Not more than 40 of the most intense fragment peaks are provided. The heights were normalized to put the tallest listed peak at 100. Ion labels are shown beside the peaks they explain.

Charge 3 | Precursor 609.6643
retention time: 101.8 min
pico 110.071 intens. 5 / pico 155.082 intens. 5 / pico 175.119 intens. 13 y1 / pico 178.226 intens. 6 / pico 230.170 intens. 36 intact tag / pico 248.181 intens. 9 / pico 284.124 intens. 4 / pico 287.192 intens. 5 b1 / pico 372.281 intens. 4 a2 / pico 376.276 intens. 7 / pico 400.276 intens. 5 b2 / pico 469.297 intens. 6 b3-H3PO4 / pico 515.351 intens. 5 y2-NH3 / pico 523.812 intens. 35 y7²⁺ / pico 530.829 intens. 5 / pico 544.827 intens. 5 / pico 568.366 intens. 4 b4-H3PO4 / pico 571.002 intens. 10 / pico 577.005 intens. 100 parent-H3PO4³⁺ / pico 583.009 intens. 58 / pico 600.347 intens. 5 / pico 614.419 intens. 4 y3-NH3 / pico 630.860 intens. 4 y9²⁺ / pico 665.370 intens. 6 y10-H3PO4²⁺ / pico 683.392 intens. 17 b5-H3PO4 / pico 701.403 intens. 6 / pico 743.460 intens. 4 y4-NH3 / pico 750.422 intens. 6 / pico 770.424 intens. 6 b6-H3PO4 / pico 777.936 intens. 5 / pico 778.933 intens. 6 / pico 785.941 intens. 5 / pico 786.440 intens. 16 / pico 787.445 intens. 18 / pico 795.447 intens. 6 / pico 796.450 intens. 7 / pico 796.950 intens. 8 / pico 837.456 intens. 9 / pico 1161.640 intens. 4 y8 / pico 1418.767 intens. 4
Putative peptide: [TMT6plex]-GLS[Phospho]VDSAQEVK[TMT6plex]R - very high, 99%
Elemental formula: C69[13C]8H134N19[15N]2O27P
Mass error: +0.3 ppm
Intensity explained: 54%
Backbone bonds with an ion: 6 of 11
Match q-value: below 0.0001
From protein: Transformation/transcription domain-associated protein (Trrap, Q80YV3)
Organism: Mus musculus

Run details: Sample organism: Mus musculus. enzyme=trypsin. Data were collected with HCD fragmentation on Orbitrap Fusion Lumos.